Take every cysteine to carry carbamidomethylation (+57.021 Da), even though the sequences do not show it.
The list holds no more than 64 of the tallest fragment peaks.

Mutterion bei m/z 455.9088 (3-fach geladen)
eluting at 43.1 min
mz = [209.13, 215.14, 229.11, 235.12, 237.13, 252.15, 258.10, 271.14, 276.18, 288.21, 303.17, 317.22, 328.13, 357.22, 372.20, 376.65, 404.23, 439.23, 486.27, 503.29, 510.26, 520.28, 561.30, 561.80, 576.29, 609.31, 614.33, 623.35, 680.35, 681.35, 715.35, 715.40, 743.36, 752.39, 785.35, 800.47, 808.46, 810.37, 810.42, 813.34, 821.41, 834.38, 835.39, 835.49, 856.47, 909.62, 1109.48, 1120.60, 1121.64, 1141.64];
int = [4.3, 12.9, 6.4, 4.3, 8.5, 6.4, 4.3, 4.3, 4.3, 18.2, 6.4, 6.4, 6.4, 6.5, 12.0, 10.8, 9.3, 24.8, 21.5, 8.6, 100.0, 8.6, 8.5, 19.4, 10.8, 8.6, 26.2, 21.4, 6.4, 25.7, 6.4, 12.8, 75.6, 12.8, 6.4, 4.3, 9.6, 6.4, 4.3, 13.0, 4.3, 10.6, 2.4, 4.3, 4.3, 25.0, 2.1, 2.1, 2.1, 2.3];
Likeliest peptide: SRLEQEIATYR
Confidence: confident, 99%
Molecular formula: C58H96N18O20
Mass error: -0.2 ppm
Bonds covered: 7 of 10
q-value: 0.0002
Observed mass: 1364.705 Da
Explained peaks: 510.26 [y(4)]; 743.36 [b(6)]; 614.33 [b(5)]; 439.23 [y(3)]; 486.27 [b(4)]; 623.35 [y(5)]; 561.80 [y(9)^2]; 752.39 [y(6)]; 357.22 [b(3)]; 303.17 [y(5)-18^2]; 856.47 [b(7)]

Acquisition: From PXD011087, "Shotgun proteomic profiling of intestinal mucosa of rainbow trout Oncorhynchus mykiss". The biological source of the sample is Oncorhynchus mykiss. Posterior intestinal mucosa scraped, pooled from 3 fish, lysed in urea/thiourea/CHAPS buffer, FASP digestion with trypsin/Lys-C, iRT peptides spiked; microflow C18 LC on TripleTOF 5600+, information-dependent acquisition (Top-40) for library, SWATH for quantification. Sample conditions: material: posterior intestinal mucosa; treatment: mock exposure (sterile tryptic soya broth); time: 3 days post exposure; extract: FASP tryptic digest. Proteolysis: trypsin. The peptides were measured on TripleTOF 5600.